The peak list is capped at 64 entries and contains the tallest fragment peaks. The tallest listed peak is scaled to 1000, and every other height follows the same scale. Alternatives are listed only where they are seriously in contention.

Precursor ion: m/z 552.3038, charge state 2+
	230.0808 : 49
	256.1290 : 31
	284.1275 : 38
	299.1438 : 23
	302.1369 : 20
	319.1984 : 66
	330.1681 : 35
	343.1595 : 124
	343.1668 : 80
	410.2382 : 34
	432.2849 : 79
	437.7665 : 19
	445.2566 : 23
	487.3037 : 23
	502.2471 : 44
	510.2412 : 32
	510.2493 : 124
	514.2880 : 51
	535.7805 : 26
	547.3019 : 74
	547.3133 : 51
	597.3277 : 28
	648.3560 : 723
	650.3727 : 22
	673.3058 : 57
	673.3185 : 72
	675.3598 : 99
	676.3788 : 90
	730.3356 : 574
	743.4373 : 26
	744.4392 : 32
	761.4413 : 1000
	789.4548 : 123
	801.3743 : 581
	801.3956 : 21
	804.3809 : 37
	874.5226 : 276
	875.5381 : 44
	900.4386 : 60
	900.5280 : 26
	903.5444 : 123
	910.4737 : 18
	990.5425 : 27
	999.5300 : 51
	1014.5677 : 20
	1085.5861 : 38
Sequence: NDIITDLATK
Match confidence: 0.99
Calculated monoisotopic mass: 1102.5870 Da
Backbone bonds with an ion: 6 of 9
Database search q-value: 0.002
From protein: Internal (Core) protein (A0A6M4B765)
Neutral mass: 1102.593 Da
Specificity: one end was not made by the enzyme
Peak labels: b2 at 230.0808; y3 at 319.1984; int ITD at 330.1681; b3 at 343.1595; y4 at 432.2849; y8²⁺ at 437.7665; y5 at 547.3133; y6 at 648.3560; y7-H2O at 743.4373; y7 at 761.4413; y8 at 874.5226

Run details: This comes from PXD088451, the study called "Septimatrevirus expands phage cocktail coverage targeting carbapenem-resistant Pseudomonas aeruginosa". Proteins were subjected to digestion with trypsin. For these measurements the instrument was timsTOF HT.